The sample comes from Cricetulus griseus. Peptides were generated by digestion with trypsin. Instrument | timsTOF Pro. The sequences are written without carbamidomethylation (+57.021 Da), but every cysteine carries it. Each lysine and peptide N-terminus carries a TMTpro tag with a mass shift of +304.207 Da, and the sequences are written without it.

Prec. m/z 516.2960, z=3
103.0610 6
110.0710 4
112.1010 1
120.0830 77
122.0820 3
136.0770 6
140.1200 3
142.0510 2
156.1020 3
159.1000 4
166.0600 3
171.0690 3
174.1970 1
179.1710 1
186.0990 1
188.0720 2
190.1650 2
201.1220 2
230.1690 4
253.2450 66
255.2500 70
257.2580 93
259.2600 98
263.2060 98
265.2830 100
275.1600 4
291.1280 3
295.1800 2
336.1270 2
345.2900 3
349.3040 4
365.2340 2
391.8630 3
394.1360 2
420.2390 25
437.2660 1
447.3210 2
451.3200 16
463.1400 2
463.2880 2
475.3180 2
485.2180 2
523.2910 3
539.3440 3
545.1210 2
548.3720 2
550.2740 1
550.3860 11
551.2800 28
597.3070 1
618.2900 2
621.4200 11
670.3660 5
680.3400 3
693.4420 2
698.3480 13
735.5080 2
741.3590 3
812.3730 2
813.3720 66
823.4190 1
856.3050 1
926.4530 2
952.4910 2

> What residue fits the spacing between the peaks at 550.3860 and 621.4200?
Spacing 71.0340 -> alanine (A), residue mass 71.0371.

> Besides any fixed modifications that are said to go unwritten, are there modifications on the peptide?
No.

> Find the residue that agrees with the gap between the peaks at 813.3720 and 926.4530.
Peak-to-peak difference 113.0810; matches leucine or isoleucine (L/I), residue mass 113.0841.

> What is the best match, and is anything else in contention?
1) DMFDIAVK - secure

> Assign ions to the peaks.
420.2390 b1, 451.3200 y1, 523.2910 a2, 550.3860 y2, 551.2800 b2, 621.4200 y3, 680.3400 b3-H2O, 698.3480 b3, 813.3720 b4, 926.4530 b5